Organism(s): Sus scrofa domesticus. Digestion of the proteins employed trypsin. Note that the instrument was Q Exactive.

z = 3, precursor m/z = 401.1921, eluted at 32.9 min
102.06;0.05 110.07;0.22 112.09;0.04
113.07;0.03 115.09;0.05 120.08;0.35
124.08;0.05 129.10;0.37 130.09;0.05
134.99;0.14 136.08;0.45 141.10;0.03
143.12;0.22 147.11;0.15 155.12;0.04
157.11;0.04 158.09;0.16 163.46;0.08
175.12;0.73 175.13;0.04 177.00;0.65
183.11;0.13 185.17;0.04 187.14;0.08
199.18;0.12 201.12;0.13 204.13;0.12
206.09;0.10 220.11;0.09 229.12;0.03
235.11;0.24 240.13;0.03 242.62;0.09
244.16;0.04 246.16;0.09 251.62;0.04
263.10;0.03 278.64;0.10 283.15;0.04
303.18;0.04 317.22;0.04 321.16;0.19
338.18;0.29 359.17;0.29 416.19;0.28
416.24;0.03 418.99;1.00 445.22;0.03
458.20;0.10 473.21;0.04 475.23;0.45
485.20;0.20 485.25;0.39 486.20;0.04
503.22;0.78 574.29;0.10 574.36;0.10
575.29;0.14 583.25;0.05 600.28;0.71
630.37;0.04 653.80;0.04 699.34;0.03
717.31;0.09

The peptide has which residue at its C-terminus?
Arginine (R)

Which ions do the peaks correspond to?
503.22 [b(5)], 175.12 [y(1)], 600.28 [y(4)], 136.08 [Imm-Y], 475.23 [a(5)], 485.25 [y(3)], 120.08 [Imm-F], 338.18 [y(2)], 359.17 [b(3)], 416.19 [b(4)], 235.11 [DF-CO internal], 321.16 [y(2)-NH3], 158.09 [y(1)-NH3], 583.25 [y(4)-NH3], 112.09 [Imm-R-NH3], 486.20 [b(5)-NH3], 157.11 [y(1)-H2O], 263.10 [DF internal]

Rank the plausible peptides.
{"RSDGSVDFYR": "near certain"}

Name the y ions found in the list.
y1, y2, y3 and y4.

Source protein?
Ficolin-1 (FCN1, Q29042), residues 161 to 170 (shared; other genes: 28).

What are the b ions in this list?
b3, b4 and b5.